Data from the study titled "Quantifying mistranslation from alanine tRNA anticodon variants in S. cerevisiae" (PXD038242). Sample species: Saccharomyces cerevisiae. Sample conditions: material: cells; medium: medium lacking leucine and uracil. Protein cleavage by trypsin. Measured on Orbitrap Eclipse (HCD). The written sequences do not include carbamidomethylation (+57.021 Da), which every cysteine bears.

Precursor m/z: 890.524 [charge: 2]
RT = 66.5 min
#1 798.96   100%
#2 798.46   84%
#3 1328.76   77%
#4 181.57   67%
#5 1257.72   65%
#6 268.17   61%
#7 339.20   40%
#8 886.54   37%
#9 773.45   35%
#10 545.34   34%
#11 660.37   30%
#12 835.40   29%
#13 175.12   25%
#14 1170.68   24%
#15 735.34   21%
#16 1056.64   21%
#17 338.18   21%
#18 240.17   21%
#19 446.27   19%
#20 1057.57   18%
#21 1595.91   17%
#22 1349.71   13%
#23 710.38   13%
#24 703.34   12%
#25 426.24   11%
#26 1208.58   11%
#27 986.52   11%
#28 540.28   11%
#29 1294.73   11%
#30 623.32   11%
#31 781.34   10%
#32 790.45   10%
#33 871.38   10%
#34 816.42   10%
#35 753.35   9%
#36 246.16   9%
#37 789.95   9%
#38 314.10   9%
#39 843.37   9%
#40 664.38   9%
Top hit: ALPK[Acetyl]ASNK[Acetyl]IIDVTVAR
Certainty: 90%
Formula: C79H138N22O24 | Theoretical neutral mass: 1779.0254 Da | Bond coverage: 12 of 15 | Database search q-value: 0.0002 | Protein match: Proline-rich protein LAS17 (LAS17, Q12446) | Residues: 15-30 | Species: Saccharomyces cerevisiae | Precursor neutral mass: 1779.033 Da | Residues the ladder does not order: A1-L2, P3-K4, T13-V14
Peak assignments: [(175.12, "y1"), (240.17, "int PK[Acetyl]-CO"), (246.16, "y2"), (268.17, "int PK[Acetyl]"), (339.20, "int PK[Acetyl]A"), (426.24, "int PK[Acetyl]AS"), (446.27, "y4"), (540.28, "int PK[Acetyl]ASN"), (545.34, "y5"), (660.37, "y6"), (710.38, "int PK[Acetyl]ASNK[Acetyl]"), (773.45, "y7"), (789.95, "y14-NH3++"), (790.45, "y14-NH3++ isotope"), (798.46, "y14++"), (798.96, "y14++ isotope"), (886.54, "y8"), (1056.64, "y9"), (1170.68, "y10"), (1257.72, "y11"), (1328.76, "y12"), (1595.91, "y14")]